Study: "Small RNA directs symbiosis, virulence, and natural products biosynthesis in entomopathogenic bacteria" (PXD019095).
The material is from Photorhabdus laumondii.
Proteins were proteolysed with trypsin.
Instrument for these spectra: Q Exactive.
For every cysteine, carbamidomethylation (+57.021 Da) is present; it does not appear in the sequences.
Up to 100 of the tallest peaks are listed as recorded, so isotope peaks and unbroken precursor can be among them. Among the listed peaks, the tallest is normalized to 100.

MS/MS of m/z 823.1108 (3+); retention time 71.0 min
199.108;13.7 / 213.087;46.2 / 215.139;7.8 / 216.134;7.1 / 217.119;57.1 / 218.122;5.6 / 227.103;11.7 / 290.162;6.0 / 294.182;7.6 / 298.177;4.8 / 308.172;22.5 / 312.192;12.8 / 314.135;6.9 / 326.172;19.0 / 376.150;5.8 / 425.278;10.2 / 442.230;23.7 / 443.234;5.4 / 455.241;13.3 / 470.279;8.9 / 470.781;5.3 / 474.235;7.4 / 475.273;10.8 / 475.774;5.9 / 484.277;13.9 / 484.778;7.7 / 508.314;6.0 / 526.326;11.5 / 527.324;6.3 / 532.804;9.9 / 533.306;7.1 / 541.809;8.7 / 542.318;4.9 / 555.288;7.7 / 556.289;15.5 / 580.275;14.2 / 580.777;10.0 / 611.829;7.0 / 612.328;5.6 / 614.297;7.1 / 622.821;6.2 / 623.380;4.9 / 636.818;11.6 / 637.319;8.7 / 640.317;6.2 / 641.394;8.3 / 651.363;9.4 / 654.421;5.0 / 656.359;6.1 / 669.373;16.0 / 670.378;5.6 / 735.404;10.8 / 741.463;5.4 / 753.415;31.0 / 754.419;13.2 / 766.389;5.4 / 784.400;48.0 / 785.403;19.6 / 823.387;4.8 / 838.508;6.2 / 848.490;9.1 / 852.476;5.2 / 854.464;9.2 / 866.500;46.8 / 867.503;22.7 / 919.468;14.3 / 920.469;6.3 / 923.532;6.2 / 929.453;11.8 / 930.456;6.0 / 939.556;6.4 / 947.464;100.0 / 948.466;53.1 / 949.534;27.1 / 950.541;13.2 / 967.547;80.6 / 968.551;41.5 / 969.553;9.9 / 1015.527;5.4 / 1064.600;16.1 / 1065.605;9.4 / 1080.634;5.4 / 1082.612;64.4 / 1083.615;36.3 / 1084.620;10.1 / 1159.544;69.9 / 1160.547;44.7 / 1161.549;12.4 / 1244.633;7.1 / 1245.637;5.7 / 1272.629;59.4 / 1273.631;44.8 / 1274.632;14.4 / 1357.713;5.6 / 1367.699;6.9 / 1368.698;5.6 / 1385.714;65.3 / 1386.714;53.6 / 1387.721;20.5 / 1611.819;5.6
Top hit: GLHFTLDYPDLLPESKPTILTP - almost certain
Mods: none
Calculated monoisotopic mass: 2466.3046 Da
Matched intensity: 81%
Species: Photorhabdus laumondii
Precursor neutral mass: 2466.311 Da
Order not shown by the fragments: G1-H3, P9-D10, P13-E14, S15-K16, P17-L20, T21-P22
Identified fragments: 217.119 (y2+) | 641.394 (y6+) | 1082.612 (y10+) | 541.809 (y10++) | 308.172 (b3+) | 455.241 (b4+) | 556.289 (b5+) | 669.373 (b6+) | 784.400 (b7+) | 947.464 (b8+) | 474.235 (b8++) | 1159.544 (b10+) | 580.275 (b10++) | 1272.629 (b11+) | 636.818 (b11++) | 1385.714 (b12+) | 1611.819 (b14+) | 199.108 (y2-H2O+) | 312.192 (y3-H2O+) | 425.278 (y4-H2O+) | 526.326 (y5-H2O+) | 623.380 (y6-H2O+) | 838.508 (y8-H2O+) | 967.547 (y9-H2O+) | 484.277 (y9-H2O++) | 1064.600 (y10-H2O+) | 532.804 (y10-H2O++) | 290.162 (b3-H2O+) | 651.363 (b6-H2O+) | 766.389 (b7-H2O+) | 929.453 (b8-H2O+) | 1367.699 (b12-H2O+) | 919.468 (a8+) | 1244.633 (a11+) | 1357.713 (a12+) | 213.087 (internal PD) | 215.139 (internal TL) | 216.134 (internal SK) | 227.103 (internal PE) | 314.135 (internal PES) | 326.172 (internal PDL) | 376.150 (internal DYP) | 442.230 (internal PESK) | 218.122 (y2+ iso1) | 443.234 (internal PESK iso1) | 484.778 (y9-H2O++ iso1) | 527.324 (y5-H2O+ iso1) | 533.306 (y10-H2O++ iso1) | 542.318 (y10++ iso1) | 580.777 (b10++ iso1) | 637.319 (b11++ iso1) | 670.378 (b6+ iso1) | 785.403 (b7+ iso1) | 920.469 (a8+ iso1) | 930.456 (b8-H2O+ iso1) | 948.466 (b8+ iso1) | 968.551 (y9-H2O+ iso1) | 969.553 (y9-H2O+ iso2) | 1065.605 (y10-H2O+ iso1) | 1083.615 (y10+ iso1) | 1084.620 (y10+ iso2) | 1160.547 (b10+ iso1) | 1161.549 (b10+ iso2) | 1245.637 (a11+ iso1) | 1273.631 (b11+ iso1) | 1274.632 (b11+ iso2) | 1368.698 (b12-H2O+ iso1) | 1386.714 (b12+ iso1) | 1387.721 (b12+ iso2)